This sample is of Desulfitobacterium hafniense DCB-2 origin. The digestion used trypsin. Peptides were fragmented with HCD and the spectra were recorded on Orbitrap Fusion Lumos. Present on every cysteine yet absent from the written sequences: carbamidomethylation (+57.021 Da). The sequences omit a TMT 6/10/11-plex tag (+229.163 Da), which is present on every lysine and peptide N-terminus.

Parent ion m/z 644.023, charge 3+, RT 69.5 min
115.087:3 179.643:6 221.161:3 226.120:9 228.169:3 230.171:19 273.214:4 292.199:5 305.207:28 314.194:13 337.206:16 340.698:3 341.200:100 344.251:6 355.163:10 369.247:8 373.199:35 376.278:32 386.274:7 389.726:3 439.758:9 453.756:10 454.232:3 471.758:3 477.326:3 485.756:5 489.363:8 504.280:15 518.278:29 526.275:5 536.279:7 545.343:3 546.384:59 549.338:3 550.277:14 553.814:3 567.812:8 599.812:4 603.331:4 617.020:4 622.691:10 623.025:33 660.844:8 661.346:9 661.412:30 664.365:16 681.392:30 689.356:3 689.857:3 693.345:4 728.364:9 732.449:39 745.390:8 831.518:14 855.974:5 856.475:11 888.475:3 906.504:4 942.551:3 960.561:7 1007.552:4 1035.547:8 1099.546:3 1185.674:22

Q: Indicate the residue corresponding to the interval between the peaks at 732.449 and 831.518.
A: The step is 99.069; valine (V) has residue mass 99.068 and matches it.

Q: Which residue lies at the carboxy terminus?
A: It is lysine (K).

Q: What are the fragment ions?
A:
m/z 376.278: y1 +K
m/z 489.363: y2 +L
m/z 546.384: y3 +G
m/z 661.412: y4 +D
m/z 732.449: y5 +A
m/z 831.518: y6 +V
m/z 960.561: y7 +E
m/z 1185.674: y9 +PQ
m/z 386.274: b1 +R
m/z 745.390: b4 +PM[Oxidation]D
m/z 373.199: b4²⁺
m/z 485.756: b6²⁺ +PQ
m/z 1099.546: b7 +E
m/z 550.277: b7²⁺
m/z 599.812: b8²⁺ +V
m/z 942.551: y7-H2O
m/z 681.392: b4-CH4SO
m/z 728.364: b4-NH3
m/z 906.504: b6-CH4SO
m/z 1035.547: b7-CH4SO
m/z 622.691: prec-CH4SO³⁺
m/z 355.163: int PQE
m/z 454.232: int PQEV
m/z 230.171: cleaved tag

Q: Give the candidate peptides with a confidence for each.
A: RPM[Oxidation]DPQEVADGLK
Assignment confidence: 0.99

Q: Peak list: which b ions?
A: b1, b4, b6, b7 and b8.

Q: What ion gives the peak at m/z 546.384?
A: Ion: y3. m/z: 546.384. Corresponds to the last 3 residues (GLK), charge 1+.

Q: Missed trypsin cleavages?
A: No.